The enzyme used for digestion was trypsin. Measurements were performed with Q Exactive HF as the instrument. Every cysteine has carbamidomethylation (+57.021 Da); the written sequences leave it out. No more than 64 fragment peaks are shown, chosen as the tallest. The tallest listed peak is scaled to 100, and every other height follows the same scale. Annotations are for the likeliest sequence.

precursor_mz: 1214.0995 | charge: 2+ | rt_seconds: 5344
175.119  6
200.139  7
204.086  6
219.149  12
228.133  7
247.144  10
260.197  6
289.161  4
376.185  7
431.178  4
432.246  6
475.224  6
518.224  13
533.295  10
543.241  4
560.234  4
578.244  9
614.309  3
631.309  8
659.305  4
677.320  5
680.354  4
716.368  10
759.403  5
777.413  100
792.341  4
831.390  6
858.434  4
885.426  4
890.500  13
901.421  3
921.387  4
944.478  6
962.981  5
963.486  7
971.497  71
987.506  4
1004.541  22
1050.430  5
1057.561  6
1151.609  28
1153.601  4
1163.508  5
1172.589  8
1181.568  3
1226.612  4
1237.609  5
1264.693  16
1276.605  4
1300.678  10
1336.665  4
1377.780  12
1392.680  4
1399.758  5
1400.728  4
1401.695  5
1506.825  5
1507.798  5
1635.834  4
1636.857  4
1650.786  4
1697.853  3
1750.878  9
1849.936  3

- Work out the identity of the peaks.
  260.197 [y2] | 432.246 [y4] | 533.295 [y5] | 680.354 [y6] | 777.413 [y7] | 890.500 [y8] | 1004.541 [y9] | 1151.609 [y10] | 1264.693 [y11] | 1377.780 [y12] | 1506.825 [y13] | 1750.878 [y15] | 1849.936 [y16] | 247.144 [b2] | 376.185 [b3] | 578.244 [b5] | 677.320 [b6] | 792.341 [b7] | 921.387 [b8] | 1050.430 [b9] | 1163.508 [b10] | 1276.605 [b11] | 1650.786 [b14] | 759.403 [y7-H2O] | 987.506 [y9-NH3] | 560.234 [b5-H2O] | 659.305 [b6-H2O] | 219.149 [a2] | 200.139 [NI-CO internal] | 228.133 [NI internal] | 431.178 [VESD internal] | 518.224 [PFTGD internal] | 631.309 [PFTGDI internal]

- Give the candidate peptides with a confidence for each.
  FVESDVDEELLFNIPFTGDIK, 99%

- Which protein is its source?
  PITH domain-containing protein (A0A7M7QQ03), residues 58 to 78.

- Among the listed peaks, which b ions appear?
  b2, b3, b5, b6, b7, b8, b9, b10, b11 and b14.

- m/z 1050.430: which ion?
  The peak at m/z 1050.430 belongs to b9, i.e. the first 9 residues (FVESDVDEE), charge 1+.